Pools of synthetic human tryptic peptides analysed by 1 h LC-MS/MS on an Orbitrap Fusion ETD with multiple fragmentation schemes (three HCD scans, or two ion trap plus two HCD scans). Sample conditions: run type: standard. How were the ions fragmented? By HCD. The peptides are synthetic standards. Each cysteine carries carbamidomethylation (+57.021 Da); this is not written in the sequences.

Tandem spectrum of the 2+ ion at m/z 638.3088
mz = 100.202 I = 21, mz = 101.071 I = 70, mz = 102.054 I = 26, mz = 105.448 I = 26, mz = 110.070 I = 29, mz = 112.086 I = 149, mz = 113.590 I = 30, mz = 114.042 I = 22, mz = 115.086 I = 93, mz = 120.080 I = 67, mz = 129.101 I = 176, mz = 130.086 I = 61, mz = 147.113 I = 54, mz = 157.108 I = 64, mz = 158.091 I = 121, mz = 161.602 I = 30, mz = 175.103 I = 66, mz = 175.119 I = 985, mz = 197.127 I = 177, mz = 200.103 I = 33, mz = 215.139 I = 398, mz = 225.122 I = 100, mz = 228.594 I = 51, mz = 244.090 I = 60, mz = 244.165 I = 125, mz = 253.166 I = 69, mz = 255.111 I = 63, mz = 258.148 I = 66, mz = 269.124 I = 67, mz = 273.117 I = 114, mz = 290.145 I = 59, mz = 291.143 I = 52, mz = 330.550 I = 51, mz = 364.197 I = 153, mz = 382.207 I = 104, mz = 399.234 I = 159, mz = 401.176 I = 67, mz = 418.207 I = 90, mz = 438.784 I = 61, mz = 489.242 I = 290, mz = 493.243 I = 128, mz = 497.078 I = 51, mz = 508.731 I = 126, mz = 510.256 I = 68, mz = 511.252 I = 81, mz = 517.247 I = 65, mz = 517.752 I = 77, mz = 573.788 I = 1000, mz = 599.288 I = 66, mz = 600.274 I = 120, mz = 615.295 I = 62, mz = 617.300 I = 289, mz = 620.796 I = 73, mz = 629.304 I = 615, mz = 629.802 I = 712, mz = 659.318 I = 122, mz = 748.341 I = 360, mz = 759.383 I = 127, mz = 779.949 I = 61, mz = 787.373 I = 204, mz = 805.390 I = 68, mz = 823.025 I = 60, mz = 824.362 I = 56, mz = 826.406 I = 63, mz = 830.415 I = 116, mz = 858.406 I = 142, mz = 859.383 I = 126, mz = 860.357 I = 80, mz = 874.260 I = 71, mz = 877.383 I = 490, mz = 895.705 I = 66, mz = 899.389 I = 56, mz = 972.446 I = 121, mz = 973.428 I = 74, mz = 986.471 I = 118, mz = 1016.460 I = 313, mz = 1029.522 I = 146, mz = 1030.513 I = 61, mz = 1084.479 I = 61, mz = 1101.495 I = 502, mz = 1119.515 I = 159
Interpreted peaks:
ion	m/z
y1 +R	175.119
y2 +D	290.145
y3 +Q	418.207
y4 +A	489.242
y5 +Q	617.300
y6 +M	748.341
y7 +E	877.383
y8^2 +R	517.247
y9^2 +L	573.788
b3 +ELR	399.234
b5 +EM	659.318
b6 +Q	787.373
b7 +A	858.406
b8 +Q	986.471
b9 +D	1101.495
y1-H2O	157.108
y1-NH3	158.091
y2-NH3	273.117
y3-NH3	401.176
y5-H2O	599.288
y5-NH3	600.274
y7-NH3	860.357
y8-NH3	1016.460
y8-NH3^2	508.731
b2-H2O	225.122
b3-NH3	382.207
b4-NH3	511.252
b9-NH3	1084.479
a1	102.054
a2	215.139
a6	759.383
a7	830.415
precursor-H2O^2	629.304
precursor-NH3^2	629.802
internal-QA	200.103
immonium Q	101.071
immonium R-NH3	112.086
y8^2 iso1	517.752
Best candidate: ELREMQAQDR, 99%
PTMs: none | Calculated mass: 1274.6037 Da | Observed mass: 1274.603 Da | Order not fixed by the main ion series: none